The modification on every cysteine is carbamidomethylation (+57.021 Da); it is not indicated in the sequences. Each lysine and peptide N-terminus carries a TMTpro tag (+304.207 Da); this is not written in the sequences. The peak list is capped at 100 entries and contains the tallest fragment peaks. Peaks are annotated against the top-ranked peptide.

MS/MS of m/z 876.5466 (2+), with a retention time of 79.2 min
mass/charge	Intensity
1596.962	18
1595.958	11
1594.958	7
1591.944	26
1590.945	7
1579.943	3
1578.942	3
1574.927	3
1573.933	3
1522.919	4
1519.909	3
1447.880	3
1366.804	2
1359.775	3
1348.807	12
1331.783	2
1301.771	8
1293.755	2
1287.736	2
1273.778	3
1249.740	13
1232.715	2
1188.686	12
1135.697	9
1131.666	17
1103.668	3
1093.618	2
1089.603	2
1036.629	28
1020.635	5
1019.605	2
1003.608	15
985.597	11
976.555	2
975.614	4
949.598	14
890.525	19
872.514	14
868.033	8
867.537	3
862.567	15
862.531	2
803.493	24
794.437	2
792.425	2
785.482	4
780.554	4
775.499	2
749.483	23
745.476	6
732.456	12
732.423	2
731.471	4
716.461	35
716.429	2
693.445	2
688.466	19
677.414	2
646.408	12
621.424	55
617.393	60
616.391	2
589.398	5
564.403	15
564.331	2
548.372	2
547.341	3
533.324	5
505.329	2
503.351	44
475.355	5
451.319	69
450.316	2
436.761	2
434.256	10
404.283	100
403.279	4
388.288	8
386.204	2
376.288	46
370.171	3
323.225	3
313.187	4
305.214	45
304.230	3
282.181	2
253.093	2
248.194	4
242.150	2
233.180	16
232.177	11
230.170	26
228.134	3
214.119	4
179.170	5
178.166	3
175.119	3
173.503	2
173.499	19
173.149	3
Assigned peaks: [(451.32, "y1"), (564.40, "y2"), (621.42, "y3"), (749.48, "y4"), (862.57, "y5"), (949.60, "y6"), (1036.63, "y7"), (1135.70, "y8"), (1249.74, "y9"), (1348.81, "y10"), (404.28, "b1"), (503.35, "b2"), (617.39, "b3"), (716.46, "b4"), (803.49, "b5"), (890.53, "b6"), (1003.61, "b7"), (1131.67, "b8"), (1188.69, "b9"), (1301.77, "b10"), (731.47, "y4-18"), (732.46, "y4-17"), (1019.61, "y7-17"), (1232.72, "y9-17"), (1331.78, "y10-17"), (785.48, "b5-18"), (872.51, "b6-18"), (985.60, "b7-18"), (376.29, "a1"), (475.36, "a2"), (589.40, "a3"), (688.47, "a4"), (775.50, "a5"), (862.53, "a6"), (975.61, "a7"), (1103.67, "a8"), (1273.78, "a10"), (867.54, "precursor-18^2"), (868.03, "precursor-17^2"), (214.12, "internal VN"), (242.15, "internal LQ"), (313.19, "internal VNV"), (386.20, "internal SLQG"), (305.21, "intact tag")]
Suggested sequence: VVNVSSLQGLK
How sure: confident, 99%
Other possibilities: none found
Mods: only the fixed ones | Chemical formula: C66[13C]14H140N16[15N]4O22 | Theoretical neutral mass: 1751.0802 Da | Error: -0.9 ppm | Explained intensity: 73% | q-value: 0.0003 | Protein: Carbonyl reductase [NADPH] 3 (Cbr3, B2GV72) | Residues: 135-145 | Species: Rattus norvegicus | Measured neutral mass: 1751.079 Da | Order not shown by the fragments: none

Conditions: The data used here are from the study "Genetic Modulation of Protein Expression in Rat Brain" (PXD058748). Sampled organism(s): Rattus norvegicus. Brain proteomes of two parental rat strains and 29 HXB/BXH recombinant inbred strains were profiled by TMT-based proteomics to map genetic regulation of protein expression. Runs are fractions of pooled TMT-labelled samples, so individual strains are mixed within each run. The proteins underwent trypsin digestion. MS/MS on Orbitrap Fusion, fragmentation by HCD.